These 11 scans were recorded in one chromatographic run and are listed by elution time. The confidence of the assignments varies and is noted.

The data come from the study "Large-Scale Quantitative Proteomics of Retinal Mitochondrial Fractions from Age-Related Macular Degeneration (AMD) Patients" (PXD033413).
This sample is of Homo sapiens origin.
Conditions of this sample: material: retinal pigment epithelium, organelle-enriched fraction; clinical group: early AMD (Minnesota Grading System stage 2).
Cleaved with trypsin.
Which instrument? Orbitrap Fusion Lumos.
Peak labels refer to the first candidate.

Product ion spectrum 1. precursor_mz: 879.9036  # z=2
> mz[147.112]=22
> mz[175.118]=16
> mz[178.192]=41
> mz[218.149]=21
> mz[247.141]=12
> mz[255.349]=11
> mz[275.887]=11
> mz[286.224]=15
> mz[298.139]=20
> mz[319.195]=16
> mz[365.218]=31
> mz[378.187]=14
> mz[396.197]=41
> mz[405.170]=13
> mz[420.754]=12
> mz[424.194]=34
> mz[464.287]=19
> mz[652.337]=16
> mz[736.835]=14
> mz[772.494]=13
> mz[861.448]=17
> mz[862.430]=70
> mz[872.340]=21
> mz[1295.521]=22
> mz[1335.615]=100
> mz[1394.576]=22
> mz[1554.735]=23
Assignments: 147.112 -> y1 | 218.149 -> y2 | 365.218 -> y3 | 464.287 -> y4 | 1335.615 -> y13 | 736.835 -> y14 2+ | 424.194 -> b4 | 1295.521 -> b13 | 1394.576 -> b14 | 396.197 -> a4
ID: GTQHPESNSAGNDVFAK
Match probability: 0.90
Competing matches: nothing close
Formula: C73H111N23O28
Precursor mass error: -2.4 ppm
Intensity explained: 49%
Cleavage: one end was not made by the enzyme
Order taken from the database: G1-Q3, P5-D13

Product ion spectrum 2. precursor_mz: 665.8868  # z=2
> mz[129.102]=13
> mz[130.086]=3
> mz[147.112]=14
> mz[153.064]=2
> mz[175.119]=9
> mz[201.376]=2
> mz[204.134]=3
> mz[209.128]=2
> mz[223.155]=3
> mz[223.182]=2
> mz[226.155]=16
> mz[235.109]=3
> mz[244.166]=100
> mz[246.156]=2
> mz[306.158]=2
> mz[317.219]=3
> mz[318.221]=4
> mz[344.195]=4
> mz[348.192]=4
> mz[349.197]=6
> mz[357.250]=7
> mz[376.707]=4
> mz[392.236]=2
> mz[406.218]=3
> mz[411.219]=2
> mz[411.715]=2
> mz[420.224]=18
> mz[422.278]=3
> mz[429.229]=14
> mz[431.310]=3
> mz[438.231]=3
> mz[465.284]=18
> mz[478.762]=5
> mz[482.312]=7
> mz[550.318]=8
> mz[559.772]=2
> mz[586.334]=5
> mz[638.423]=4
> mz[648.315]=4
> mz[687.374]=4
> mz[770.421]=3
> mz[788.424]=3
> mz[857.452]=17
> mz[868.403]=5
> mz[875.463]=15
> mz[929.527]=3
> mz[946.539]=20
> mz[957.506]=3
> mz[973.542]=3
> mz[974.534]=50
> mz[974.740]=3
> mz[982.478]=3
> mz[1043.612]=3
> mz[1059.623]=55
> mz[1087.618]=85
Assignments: 147.112 -> y1 | 244.166 -> y2 | 357.250 -> y3 | 586.334 -> b5 | 687.374 -> b6 | 344.195 -> b6 2+ | 788.424 -> b7 | 875.463 -> b8 | 438.231 -> b8 2+ | 974.534 -> b9 | 1087.618 -> b10 | 129.102 -> y1-H2O | 130.086 -> y1-NH3 | 226.155 -> y2-H2O | 770.421 -> b7-H2O | 857.452 -> b8-H2O | 429.229 -> b8-H2O 2+ | 957.506 -> b9-NH3 | 478.762 -> b9-H2O 2+ | 946.539 -> a9 | 1059.623 -> a10
ID: RQTSLTTSVIPK
Match probability: 0.99
Competing matches: nothing close
Formula: C57H103N17O19
Precursor mass error: -1.9 ppm
Intensity explained: 75%
Cleavage: one end was not made by the enzyme
Order taken from the database: R1-L5

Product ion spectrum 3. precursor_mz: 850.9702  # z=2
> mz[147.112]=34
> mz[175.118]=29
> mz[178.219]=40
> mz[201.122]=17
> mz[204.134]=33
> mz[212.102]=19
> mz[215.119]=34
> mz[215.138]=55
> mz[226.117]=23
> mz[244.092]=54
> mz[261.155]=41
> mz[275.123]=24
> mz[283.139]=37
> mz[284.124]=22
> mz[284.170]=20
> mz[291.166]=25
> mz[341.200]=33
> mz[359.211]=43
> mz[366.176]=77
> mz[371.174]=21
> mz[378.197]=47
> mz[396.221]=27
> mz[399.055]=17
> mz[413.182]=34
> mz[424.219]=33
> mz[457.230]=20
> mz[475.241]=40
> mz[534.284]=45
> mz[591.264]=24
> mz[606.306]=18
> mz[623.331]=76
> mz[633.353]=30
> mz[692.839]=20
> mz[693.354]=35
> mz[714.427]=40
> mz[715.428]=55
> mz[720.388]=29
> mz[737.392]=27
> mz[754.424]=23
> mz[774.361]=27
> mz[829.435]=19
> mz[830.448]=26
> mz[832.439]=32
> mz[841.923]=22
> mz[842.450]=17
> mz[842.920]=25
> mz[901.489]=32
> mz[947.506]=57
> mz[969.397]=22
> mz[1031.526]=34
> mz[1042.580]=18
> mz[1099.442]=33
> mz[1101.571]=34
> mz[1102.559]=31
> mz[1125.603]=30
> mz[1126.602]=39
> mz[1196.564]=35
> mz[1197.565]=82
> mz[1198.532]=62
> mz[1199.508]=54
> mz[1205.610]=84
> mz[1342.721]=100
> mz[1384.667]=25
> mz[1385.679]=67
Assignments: 147.112 -> y1 | 204.134 -> y2 | 291.166 -> y3 | 378.197 -> y4 | 534.284 -> y6 | 633.353 -> y7 | 720.388 -> y8 | 947.506 -> y10 | 1342.721 -> y14 | 737.392 -> y15 2+ | 359.211 -> b3 | 754.424 -> b7 | 830.448 -> y9-H2O | 1042.580 -> y11-H2O | 341.200 -> b3-H2O | 623.331 -> b6-H2O | 842.450 -> precursor-NH3 2+ | 283.139 -> int PNA | 396.221 -> int PNAI
ID: KVMPNAIVQSVGVSSGK
Match probability: 0.99
Competing matches: nothing close
Formula: C73H129N21O23S
Precursor mass error: -1.9 ppm
Intensity explained: 31%
Cleavage: one end was not made by the enzyme
Order taken from the database: K1-V2, P4-I7, V8-Q9, G12-V13

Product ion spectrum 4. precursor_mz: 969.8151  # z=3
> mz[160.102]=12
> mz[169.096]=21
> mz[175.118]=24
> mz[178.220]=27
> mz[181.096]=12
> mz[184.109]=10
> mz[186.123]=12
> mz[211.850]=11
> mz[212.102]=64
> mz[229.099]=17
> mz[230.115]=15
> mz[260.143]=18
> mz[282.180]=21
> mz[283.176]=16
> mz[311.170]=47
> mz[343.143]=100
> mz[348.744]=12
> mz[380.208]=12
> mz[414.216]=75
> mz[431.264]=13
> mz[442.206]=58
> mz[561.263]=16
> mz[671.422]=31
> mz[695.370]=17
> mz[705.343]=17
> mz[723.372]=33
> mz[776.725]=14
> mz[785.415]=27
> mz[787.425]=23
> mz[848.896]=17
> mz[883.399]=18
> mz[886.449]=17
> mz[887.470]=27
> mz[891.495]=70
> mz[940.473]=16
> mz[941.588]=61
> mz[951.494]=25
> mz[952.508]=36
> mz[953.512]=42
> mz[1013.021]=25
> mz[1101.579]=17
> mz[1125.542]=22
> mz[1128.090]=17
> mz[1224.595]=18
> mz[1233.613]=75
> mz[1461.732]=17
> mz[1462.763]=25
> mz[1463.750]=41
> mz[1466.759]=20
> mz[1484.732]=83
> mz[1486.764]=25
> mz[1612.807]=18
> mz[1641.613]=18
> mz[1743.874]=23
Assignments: 891.495 -> y8 | 1484.732 -> y13 | 1612.807 -> y14 | 1743.874 -> y15 | 1013.021 -> y18 2+ | 1233.613 -> y22 2+ | 229.099 -> b2 | 343.143 -> b3 | 442.206 -> b4 | 883.399 -> b8 | 1224.595 -> y22-H2O 2+ | 414.216 -> a4 | 282.180 -> int PAI | 311.170 -> int PNV | 561.263 -> int PAYTQ
ID: MPNVPN(+0.98)TQPAIMKPTEEHPAYTQIAK
Match probability: 0.75
Competing matches: MPNVPNTQ(+0.98)PAIMKPTEEHPAYTQIAK - 0.15
The site of the modification is ambiguous.

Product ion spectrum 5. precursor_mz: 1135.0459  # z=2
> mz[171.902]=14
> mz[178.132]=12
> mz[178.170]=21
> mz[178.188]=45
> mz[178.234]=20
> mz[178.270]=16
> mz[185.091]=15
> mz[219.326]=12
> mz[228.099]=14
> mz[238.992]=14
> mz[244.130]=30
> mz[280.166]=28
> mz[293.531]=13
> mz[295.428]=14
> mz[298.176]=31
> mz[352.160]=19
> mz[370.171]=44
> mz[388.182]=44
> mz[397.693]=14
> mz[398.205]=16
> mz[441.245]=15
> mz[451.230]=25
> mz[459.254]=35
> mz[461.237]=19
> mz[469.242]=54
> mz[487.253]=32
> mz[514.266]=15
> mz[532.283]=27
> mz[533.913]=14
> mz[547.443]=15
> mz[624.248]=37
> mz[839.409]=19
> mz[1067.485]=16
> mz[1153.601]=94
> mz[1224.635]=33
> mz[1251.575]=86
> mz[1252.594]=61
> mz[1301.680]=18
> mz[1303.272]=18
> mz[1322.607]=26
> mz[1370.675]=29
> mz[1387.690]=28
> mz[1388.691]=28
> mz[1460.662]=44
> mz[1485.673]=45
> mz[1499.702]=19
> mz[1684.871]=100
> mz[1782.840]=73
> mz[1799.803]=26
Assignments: 1067.485 -> y9 | 1251.575 -> y11 | 1322.607 -> y12 | 1485.673 -> y13 | 1782.840 -> y16 | 244.130 -> b3 | 388.182 -> b5 | 487.253 -> b6 | 298.176 -> y3-NH3 | 1153.601 -> y11-H3PO4 | 1224.635 -> y12-H3PO4 | 1387.690 -> y13-H3PO4 | 1684.871 -> y16-H3PO4 | 370.171 -> b5-H2O | 469.242 -> b6-H2O | 459.254 -> a6 | 185.091 -> int PS | 461.237 -> int PSIY | 1388.691 -> y13-H3PO4 isotope
ID: AATSGVPSIYAPSTYAHLS(+79.97)PAK
Match probability: 0.90
Competing matches: nothing close
Formula: C99H154N25O34P
Precursor mass error: -2.4 ppm
Intensity explained: 56%
Order taken from the database: A1-T3, S4-G5, P7-I9, P12-S13, T14-K22

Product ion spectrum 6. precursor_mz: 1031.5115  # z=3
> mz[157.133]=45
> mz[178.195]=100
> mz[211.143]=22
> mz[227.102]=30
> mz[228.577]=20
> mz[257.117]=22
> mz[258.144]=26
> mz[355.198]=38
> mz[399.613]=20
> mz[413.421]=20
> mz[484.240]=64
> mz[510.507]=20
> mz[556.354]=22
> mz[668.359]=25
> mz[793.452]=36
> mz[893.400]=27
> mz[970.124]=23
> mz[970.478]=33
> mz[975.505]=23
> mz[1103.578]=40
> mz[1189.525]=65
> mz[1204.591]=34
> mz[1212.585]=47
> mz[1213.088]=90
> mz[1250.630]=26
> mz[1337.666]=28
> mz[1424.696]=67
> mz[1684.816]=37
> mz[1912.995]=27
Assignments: 975.505 -> y8 | 1103.578 -> y10 | 1250.630 -> y11 | 1337.666 -> y12 | 1424.696 -> y13 | 1684.816 -> y15 | 1212.585 -> y22 2+ | 668.359 -> b6 | 258.144 -> y2-H2O | 157.133 -> a2 | 355.198 -> int PEK | 484.240 -> int PEKE | 1213.088 -> y22 2+ isotope
ID: ALPEKEPLVSDNNPYSSFGATLVRDDEK at M+1
Match probability: 0.90
Competing matches: nothing close
Formula: C135H211N35O48
Intensity explained: 52%
Order taken from the database: A1-E6, P7-N13, P14-Y15, G19-A20, T21-K28

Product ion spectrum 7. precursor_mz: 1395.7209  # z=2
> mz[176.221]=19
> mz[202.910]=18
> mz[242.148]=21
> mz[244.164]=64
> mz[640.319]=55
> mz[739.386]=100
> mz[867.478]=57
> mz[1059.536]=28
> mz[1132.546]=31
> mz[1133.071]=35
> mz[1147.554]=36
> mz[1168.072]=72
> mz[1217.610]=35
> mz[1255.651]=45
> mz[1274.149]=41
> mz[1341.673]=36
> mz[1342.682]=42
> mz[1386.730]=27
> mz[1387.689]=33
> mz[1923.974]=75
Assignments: 244.164 -> y2 | 1923.974 -> y17 | 1133.071 -> y20 2+ | 242.148 -> b2 | 640.319 -> b5 | 739.386 -> b6 | 867.478 -> b7 | 1132.546 -> b19 2+ | 1168.072 -> b20 2+ | 1217.610 -> b21 2+ | 1274.149 -> b22 2+ | 1386.730 -> precursor-H2O 2+
ID: IQFHNVKPEYLDAYN(+0.98)SLTEAVLPK
Match probability: 0.60
Competing matches: nothing close

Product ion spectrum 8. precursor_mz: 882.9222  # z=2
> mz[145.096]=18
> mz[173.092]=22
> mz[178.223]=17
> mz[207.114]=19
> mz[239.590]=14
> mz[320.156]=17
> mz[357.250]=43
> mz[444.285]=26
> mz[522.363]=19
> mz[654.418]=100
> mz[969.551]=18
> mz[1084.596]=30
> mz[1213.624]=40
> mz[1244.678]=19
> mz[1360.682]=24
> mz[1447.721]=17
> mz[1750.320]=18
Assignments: 1084.596 -> y8 | 1213.624 -> y9 | 1447.721 -> y11
ID: WMFSEIRAVFS(+79.97)RR
Match probability: 0.35
Competing matches: WMFS(+79.97)EIRAVFSRR - 0.20
The site of the modification is ambiguous.

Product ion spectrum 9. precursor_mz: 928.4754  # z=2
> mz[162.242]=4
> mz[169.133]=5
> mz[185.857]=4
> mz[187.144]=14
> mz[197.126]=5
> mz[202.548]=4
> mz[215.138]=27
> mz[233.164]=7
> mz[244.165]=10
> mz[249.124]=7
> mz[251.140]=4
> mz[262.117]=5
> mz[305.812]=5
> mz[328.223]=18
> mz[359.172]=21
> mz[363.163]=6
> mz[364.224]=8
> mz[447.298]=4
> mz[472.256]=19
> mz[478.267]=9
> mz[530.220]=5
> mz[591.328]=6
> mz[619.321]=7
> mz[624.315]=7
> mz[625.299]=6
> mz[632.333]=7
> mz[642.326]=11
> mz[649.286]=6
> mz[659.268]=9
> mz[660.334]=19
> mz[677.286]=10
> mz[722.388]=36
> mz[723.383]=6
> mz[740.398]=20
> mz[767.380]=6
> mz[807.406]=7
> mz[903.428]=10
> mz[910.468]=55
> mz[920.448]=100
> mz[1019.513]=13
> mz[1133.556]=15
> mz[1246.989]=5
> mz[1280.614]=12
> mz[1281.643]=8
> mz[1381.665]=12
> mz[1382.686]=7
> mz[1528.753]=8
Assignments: 244.165 -> y2 | 920.448 -> y9 | 1019.513 -> y10 | 1133.556 -> y11 | 1280.614 -> y12 | 1381.665 -> y13 | 1528.753 -> y14 | 215.138 -> b2 | 328.223 -> b3 | 903.428 -> y9-NH3 | 197.126 -> b2-H2O | 187.144 -> a2 | 249.124 -> int FT | 262.117 -> int FN | 363.163 -> int TFN
ID: TLLFTFNVPGSGNTYPK
Match probability: 0.90
Competing matches: nothing close
Formula: C87H130N20O25
Precursor mass error: -8.3 ppm
Intensity explained: 44%
Order taken from the database: T1-L2, P9-Y15, P16-K17

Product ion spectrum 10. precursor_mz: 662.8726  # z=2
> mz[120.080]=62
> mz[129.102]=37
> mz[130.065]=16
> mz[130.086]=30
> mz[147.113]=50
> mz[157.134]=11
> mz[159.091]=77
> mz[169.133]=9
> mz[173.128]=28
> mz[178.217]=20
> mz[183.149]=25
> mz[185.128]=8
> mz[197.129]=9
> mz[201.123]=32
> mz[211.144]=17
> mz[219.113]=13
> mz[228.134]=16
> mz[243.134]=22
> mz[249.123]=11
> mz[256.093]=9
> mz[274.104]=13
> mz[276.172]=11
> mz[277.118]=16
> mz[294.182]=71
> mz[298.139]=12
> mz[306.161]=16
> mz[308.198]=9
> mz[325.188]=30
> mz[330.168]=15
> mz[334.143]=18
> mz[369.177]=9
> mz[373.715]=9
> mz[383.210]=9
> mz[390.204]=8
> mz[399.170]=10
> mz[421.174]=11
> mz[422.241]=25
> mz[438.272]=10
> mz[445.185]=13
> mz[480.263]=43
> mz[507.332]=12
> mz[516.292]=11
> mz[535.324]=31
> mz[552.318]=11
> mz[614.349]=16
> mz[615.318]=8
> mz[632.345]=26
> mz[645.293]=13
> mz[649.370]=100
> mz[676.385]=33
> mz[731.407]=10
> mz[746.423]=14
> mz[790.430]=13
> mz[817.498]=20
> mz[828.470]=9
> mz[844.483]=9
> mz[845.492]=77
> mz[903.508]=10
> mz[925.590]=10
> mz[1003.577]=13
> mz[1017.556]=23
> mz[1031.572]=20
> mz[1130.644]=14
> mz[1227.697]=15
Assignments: 147.113 -> y1 | 294.182 -> y2 | 480.263 -> y3 | 676.385 -> y5 | 790.430 -> y6 | 903.508 -> y7 | 1017.556 -> y8 | 1130.644 -> y9 | 1227.697 -> y10 | 614.349 -> y10 2+ | 308.198 -> b3 | 422.241 -> b4 | 535.324 -> b5 | 649.370 -> b6 | 746.423 -> b7 | 845.492 -> b8 | 1031.572 -> b9 | 129.102 -> y1-H2O | 130.086 -> y1-NH3 | 276.172 -> y2-H2O | 632.345 -> b6-NH3 | 828.470 -> b8-NH3 | 507.332 -> a5 | 817.498 -> a8 | 1003.577 -> a9 | 169.133 -> int PV-CO | 183.149 -> int PL-CO | 197.129 -> int PV | 211.144 -> int PL | 228.134 -> int LN | 325.188 -> int PLN | 383.210 -> int PVW | 438.272 -> int PLNL | 552.318 -> int PLNLN | 120.080 -> imm F | 159.091 -> imm W
ID: PPLNLNPVWFK
Match probability: 0.99
Competing matches: nothing close
Formula: C66H97N15O14
Precursor mass error: -2.5 ppm
Intensity explained: 72%
Cleavage: one end was not made by the enzyme
Order taken from the database: none

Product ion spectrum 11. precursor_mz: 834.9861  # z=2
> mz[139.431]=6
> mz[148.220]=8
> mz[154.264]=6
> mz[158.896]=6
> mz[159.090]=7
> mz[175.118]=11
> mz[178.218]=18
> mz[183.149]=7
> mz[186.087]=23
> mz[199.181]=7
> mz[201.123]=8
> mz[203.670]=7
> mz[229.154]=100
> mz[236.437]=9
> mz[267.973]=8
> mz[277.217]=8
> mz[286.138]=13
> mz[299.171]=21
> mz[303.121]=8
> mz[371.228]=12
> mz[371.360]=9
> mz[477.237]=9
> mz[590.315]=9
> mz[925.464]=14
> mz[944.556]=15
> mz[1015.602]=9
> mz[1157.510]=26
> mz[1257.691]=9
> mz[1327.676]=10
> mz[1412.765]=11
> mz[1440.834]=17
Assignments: 229.154 -> y2 | 944.556 -> y9 | 1015.602 -> y10 | 186.087 -> b2 | 299.171 -> b3 | 1440.834 -> b14 | 201.123 -> int LS
ID: ANLLEIAPHLSAPLPI
Match probability: 0.90
Competing matches: nothing close
Formula: C78H129N19O21
Precursor mass error: -2.0 ppm
Intensity explained: 45%
Cleavage: one end was not made by the enzyme
Order taken from the database: A1-N2, L4-I6, P8-L14, P15-I16